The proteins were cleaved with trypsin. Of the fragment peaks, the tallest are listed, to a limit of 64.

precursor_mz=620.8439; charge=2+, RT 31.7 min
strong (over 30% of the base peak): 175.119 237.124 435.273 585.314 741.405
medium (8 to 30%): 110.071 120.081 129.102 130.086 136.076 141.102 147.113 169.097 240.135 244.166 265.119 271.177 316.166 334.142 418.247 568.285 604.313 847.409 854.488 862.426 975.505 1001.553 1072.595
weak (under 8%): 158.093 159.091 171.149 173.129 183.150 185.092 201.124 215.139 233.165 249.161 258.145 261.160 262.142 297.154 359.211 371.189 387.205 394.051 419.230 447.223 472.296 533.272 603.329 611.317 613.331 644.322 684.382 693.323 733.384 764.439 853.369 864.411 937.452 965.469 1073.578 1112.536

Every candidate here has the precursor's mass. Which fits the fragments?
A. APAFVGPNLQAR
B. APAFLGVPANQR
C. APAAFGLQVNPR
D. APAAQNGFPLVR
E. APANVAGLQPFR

B. Matching b and y ions: 8 for A, 10 for B, 7 for C, 6 for D and 7 for E.

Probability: 0.99
Explained peaks:
* 120.081 = Imm-F
* 141.102 = a2
* 158.093 = y1-NH3
* 169.097 = b2
* 175.119 = y1
* 240.135 = b3
* 316.166 = internal PAF
* 359.211 = a4
* 387.205 = b4
* 419.230 = y8-NH3(2+)
* 568.285 = y5-NH3
* 585.314 = y5
* 684.382 = y6
* 741.405 = y7
* 854.488 = y8
* 1001.553 = y9
* 1072.595 = y10